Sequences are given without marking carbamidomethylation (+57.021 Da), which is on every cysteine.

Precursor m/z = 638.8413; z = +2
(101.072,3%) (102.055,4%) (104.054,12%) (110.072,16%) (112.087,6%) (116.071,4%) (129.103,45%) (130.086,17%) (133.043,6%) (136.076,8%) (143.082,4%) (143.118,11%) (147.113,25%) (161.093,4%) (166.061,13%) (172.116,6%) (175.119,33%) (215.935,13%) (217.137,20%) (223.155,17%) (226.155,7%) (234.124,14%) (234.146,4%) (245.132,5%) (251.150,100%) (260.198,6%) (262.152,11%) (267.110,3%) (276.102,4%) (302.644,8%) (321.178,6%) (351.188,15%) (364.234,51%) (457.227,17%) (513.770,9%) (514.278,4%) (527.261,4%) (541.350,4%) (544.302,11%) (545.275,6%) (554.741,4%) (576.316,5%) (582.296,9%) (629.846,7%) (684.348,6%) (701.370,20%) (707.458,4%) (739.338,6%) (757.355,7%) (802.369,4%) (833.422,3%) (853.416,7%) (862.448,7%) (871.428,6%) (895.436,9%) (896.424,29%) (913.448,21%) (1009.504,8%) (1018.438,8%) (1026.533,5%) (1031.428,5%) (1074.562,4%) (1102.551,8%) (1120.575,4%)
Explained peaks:
  175.12 y1+ +R
  701.37 y6+
  351.19 y6++
  913.45 y8+ +PD
  457.23 y8++
  1026.53 y9+ +I
  513.77 y9++
  582.30 y10++ +H
  251.15 b2+ +LH
  364.23 b3+ +I
  576.32 b5+ +PD
  684.35 y6-NH3+
  895.44 y8-H2O+
  896.42 y8-NH3+
  1009.50 y9-NH3+
  223.16 a2+
  102.06 imm E
  110.07 imm H
  112.09 imm R-NH3
Likeliest peptide: LHIPDSRGPER (confidence 99%)
Modified residues: none
Precursor error: -0.3 ppm
Explained intensity: 50%
Backbone bonds with an ion: 5 of 10
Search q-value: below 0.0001
Organism: Echinococcus multilocularis
Precursor neutral mass: 1275.668 Da

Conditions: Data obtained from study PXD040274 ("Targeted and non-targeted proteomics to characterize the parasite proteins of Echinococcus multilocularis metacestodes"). The biological material was derived from Echinococcus multilocularis. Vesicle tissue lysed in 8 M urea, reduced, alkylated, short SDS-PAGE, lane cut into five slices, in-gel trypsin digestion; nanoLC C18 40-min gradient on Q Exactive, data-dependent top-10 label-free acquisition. The sample: material: metacestode vesicle tissue; method: nanoLC C18, Q Exactive, data-dependent label-free. Cleaved with trypsin. Fragmentation was done with HCD.